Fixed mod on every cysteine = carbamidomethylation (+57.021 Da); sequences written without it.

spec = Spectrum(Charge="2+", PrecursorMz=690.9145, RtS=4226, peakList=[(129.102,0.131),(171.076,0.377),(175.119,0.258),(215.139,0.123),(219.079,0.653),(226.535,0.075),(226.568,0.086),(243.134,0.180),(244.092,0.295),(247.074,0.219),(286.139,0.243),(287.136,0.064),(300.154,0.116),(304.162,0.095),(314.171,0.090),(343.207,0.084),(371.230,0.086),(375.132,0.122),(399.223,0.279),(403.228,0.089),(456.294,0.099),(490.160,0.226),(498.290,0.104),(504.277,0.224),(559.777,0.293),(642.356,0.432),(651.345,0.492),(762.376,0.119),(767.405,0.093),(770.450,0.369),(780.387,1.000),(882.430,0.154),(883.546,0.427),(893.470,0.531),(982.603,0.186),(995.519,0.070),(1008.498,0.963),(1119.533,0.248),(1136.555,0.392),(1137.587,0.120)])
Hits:
1) VGELVLKGEIPAR 99%
Molecular formula: C62H109N17O18 | Calculated mass: 1379.8136 Da | Error: +0.6 ppm | Matched intensity: 23% | Cleavages seen: 8 of 12 | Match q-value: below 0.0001 | Protein's organism: Fervidobacterium pennivorans | Measured neutral mass: 1379.814 Da | Order not shown by the fragments: V1-E3, G8-E9, P11-A12
Fragment assignments: y1 +R (175.119), y3 +PA (343.207), y4 +I (456.294), y6 +GE (642.356), y7 +K (770.450), y9 +VL (982.603), b3 +VGE (286.139), b4 +L (399.223), b5 +V (498.290), a2 (129.102), a4 (371.230), internal GEL (300.154)

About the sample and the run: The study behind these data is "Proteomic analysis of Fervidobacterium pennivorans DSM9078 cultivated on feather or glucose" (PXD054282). The sample was obtained from Fervidobacterium pennivorans DSM 9078. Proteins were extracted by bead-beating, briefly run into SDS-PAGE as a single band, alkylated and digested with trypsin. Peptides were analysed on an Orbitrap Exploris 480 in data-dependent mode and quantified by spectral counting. Sample conditions: strain: DSM 9078; genome: CP003260. The protein sample was treated with trypsin for digestion. MS used: Orbitrap Exploris 480.